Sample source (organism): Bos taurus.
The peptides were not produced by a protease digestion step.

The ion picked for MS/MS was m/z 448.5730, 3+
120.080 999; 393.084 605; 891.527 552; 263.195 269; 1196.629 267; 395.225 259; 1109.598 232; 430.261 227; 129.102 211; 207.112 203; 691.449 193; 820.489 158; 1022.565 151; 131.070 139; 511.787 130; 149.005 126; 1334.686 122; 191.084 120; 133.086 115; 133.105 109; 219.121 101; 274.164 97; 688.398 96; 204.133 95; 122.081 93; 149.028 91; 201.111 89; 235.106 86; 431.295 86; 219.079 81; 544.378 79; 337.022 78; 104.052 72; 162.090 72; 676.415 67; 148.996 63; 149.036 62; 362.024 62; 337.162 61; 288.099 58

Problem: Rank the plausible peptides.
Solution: {"FSSMAEFLKVKG": "99%"}

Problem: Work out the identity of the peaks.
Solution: 104.052 is M immonium | 120.080 is F immonium | 191.084 is int SM-28 | 204.133 is y2 | 207.112 is a2 | 219.079 is int SM | 235.106 is b2 | 431.295 is y4 | 511.787 is y9^2+ | 544.378 is y5 | 691.449 is y6 | 820.489 is y7 | 891.527 is y8 | 1022.565 is y9 | 1109.598 is y10 | 1196.629 is y11

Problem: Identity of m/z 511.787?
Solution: m/z 511.787 is due to y9^2+, that is, the last 9 residues (MAEFLKVKG), charge 2+.

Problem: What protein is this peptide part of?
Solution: U4/U6 small nuclear ribonucleoprotein Prp31 (PRPF31, A0AAA9RX95), residues 510 to 521.